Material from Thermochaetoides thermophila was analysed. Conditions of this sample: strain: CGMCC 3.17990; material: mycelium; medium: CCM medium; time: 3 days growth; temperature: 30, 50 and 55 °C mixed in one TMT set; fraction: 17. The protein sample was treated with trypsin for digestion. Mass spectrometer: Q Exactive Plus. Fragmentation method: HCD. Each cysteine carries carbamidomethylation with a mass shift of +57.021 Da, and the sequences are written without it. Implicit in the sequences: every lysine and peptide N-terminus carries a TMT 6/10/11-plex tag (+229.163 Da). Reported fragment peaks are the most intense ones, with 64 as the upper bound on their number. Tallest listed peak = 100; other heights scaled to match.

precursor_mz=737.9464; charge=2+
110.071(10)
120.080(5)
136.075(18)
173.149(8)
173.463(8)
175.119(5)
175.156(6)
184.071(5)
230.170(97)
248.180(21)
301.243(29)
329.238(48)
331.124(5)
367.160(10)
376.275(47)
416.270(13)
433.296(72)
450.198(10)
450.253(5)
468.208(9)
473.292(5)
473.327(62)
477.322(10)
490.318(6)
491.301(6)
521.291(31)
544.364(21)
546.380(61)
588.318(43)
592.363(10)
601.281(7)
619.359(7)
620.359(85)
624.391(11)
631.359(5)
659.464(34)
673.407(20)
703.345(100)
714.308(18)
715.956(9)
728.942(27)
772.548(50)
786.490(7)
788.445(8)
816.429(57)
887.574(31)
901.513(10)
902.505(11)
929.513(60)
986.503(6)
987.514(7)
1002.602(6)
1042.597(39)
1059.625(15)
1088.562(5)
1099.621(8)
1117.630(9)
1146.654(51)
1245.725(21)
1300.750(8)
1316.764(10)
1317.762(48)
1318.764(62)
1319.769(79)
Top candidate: VSGDDIIIGK
Assignment confidence: 0.99
PTMs: only the fixed ones; Molecular formula: C60[13C]8H117N13[15N]2O20; Calculated mass: 1473.8808 Da; Bonds covered: 9 of 9; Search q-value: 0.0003; Species: Chaetomium thermophilum; Neutral mass: 1473.878 Da; Order not fixed by the main ion series: none
Annotated peaks:
110.071(10) "n/a"
120.080(5) "n/a"
136.075(18) "n/a"
173.149(8) "n/a"
173.463(8) "n/a"
175.119(5) "n/a"
175.156(6) "n/a"
184.071(5) "n/a"
230.170(97) "cleaved tag"
248.180(21) "n/a"
301.243(29) "a1"
329.238(48) "b1"
331.124(5) "n/a"
367.160(10) "n/a"
376.275(47) "y1"
416.270(13) "b2"
433.296(72) "y2"
450.198(10) "n/a"
450.253(5) "n/a"
468.208(9) "n/a"
473.292(5) "b3"
473.327(62) "n/a"
477.322(10) "n/a"
490.318(6) "n/a"
491.301(6) "n/a"
521.291(31) "n/a"
544.364(21) "n/a"
546.380(61) "y3"
588.318(43) "b4"
592.363(10) "n/a"
601.281(7) "n/a"
619.359(7) "n/a"
620.359(85) "n/a"
624.391(11) "n/a"
631.359(5) "n/a"
659.464(34) "y4"
673.407(20) "n/a"
703.345(100) "b5"
714.308(18) "n/a"
715.956(9) "n/a"
728.942(27) "precursor-H2O(2+)"
772.548(50) "y5"
786.490(7) "n/a"
788.445(8) "n/a"
816.429(57) "b6"
887.574(31) "y6"
901.513(10) "a7"
902.505(11) "n/a"
929.513(60) "b7"
986.503(6) "n/a"
987.514(7) "n/a"
1002.602(6) "y7"
1042.597(39) "b8"
1059.625(15) "y8"
1088.562(5) "n/a"
1099.621(8) "b9"
1117.630(9) "n/a"
1146.654(51) "y9"
1245.725(21) "n/a"
1300.750(8) "n/a"
1316.764(10) "n/a"
1317.762(48) "n/a"
1318.764(62) "n/a"
1319.769(79) "n/a"
Likely co-fragmented peptide: GYAVPPGDTYTAIEAPK (3+, m/z 736.73): b2 450.253, y2 473.327, b3 521.291, y3 544.364, b4 620.359, y4 673.407, y5 786.490